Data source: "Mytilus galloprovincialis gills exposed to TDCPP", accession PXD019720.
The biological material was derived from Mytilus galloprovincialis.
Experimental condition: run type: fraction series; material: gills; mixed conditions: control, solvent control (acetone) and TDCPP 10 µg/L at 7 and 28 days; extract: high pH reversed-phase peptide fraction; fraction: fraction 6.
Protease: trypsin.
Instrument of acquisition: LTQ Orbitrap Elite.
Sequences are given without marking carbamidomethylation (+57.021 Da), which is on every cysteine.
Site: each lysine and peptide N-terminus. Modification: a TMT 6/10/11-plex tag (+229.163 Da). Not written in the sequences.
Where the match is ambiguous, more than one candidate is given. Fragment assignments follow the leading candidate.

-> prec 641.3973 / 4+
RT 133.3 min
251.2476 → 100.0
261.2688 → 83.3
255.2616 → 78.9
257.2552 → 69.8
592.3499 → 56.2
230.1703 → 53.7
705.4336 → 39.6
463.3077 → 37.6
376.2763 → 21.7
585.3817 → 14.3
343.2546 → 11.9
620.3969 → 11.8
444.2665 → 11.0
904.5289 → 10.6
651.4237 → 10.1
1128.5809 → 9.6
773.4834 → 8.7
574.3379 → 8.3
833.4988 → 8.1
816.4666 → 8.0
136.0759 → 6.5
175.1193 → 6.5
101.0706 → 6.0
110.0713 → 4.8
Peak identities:
376.2763: y1
463.3077: y2
592.3499: y3
705.4336: y4
833.4988: y5
904.5289: y6
651.4237: b5(2+)
773.4834: b7(2+)
574.3379: y3-H2O
816.4666: y5-NH3
101.0706: imm(Q)
230.1703: intact tag
Plausible peptides: {"KEIKDPFIAQLESK": 0.99}
Modifications: only the fixed ones
Molecular formula: C107[13C]16H204N22[15N]4O31
Theoretical neutral mass: 2561.5604 Da
Mass error: -0.1 ppm
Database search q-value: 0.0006
Protein's organism: Mytilus galloprovincialis
Measured neutral mass: 2561.560 Da
Residues the ladder does not order: K1-D5, P6-F7